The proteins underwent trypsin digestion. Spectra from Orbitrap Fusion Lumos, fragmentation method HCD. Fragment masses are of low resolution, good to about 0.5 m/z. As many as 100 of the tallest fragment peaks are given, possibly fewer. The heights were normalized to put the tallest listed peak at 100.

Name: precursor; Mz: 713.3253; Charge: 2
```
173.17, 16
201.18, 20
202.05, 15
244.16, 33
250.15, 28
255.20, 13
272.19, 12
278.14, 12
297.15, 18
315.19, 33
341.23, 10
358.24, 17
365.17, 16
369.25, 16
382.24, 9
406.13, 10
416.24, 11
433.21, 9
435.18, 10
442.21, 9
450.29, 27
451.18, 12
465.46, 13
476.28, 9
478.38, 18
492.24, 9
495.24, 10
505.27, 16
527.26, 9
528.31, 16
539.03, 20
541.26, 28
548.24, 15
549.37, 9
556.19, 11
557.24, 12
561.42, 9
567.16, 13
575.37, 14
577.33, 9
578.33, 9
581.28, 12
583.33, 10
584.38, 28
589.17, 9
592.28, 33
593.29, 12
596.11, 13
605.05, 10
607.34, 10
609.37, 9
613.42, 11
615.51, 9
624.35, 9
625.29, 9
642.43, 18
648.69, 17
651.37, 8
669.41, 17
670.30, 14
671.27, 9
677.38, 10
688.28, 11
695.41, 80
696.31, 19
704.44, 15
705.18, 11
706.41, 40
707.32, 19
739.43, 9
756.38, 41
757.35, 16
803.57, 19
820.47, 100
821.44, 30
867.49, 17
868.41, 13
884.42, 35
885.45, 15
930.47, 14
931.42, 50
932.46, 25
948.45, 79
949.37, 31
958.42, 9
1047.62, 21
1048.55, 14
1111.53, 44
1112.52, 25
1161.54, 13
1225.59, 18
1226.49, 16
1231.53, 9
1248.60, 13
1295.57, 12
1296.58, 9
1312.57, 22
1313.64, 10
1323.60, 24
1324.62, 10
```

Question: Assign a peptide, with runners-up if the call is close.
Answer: ISNYQNNSM[Oxidation]NPK (99%)

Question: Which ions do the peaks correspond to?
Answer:
820.47	y7
948.45	y8
931.42	y8-NH3
1111.53	y9
706.41	y6
315.19	b3
592.28	y5
244.16	y2
949.37	y8 isotope
821.44	y7 isotope
450.29	a4
932.46	y8-NH3 isotope
1112.52	y9 isotope
1312.57	y11
201.18	b2
707.32	y6 isotope
297.15	b3-H2O
478.38	b4
1225.59	y10
358.24	y3
173.17	a2
1226.49	y10 isotope
505.27	y4
704.44	prec-H2O++
930.47	y8-H2O
593.29	y5 isotope
1295.57	y11-NH3
613.42	y10++
341.23	y3-NH3
1313.64	y11 isotope
578.33	a5
1296.58	y11-NH3 isotope

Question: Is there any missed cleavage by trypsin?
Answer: No, none.